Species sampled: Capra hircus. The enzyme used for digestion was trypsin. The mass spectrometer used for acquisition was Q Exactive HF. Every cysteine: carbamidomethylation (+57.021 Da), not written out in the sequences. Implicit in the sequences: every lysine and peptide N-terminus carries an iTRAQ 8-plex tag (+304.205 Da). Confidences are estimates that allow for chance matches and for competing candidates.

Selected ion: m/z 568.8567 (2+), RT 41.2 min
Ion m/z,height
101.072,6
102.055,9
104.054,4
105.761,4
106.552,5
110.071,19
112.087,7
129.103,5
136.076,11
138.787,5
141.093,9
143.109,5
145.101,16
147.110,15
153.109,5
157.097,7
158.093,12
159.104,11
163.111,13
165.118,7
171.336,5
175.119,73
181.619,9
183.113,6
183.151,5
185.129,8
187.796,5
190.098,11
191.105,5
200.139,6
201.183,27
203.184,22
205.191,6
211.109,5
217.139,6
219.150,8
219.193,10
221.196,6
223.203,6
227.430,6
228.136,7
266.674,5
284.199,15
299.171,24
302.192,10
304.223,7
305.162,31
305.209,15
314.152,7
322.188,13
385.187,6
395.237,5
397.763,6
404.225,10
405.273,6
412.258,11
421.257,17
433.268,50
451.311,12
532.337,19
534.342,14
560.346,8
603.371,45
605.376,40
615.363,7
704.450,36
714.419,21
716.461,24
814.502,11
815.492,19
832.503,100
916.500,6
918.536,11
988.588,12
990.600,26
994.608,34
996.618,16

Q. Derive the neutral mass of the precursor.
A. Taking the proton mass 1.00728 off the m/z and then multiplying by 2 gives 1135.699 Da.

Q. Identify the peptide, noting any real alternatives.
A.
1. QVAIVFR (prob. 99%)

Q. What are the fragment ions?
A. [(101.072, "Q immonium"), (112.087, "R-NH3 immonium"), (158.093, "y1-NH3"), (175.119, "y1"), (284.199, "internal-VAI"), (305.162, "y2-NH3"), (322.188, "y2"), (404.225, "y3-NH3"), (405.273, "a1"), (421.257, "y3"), (433.268, "b1"), (532.337, "b2"), (534.342, "y4"), (560.346, "precursor-NH3++"), (603.371, "b3"), (605.376, "y5"), (704.450, "y6"), (716.461, "b4")]

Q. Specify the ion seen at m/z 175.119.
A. The ion observed at m/z 175.119 is y1. It represents the last residue (R), charge 1+.

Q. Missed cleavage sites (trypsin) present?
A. Zero missed sites.

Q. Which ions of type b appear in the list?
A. b1, b2, b3 and b4.

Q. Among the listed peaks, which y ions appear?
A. y1, y2, y3, y4, y5 and y6.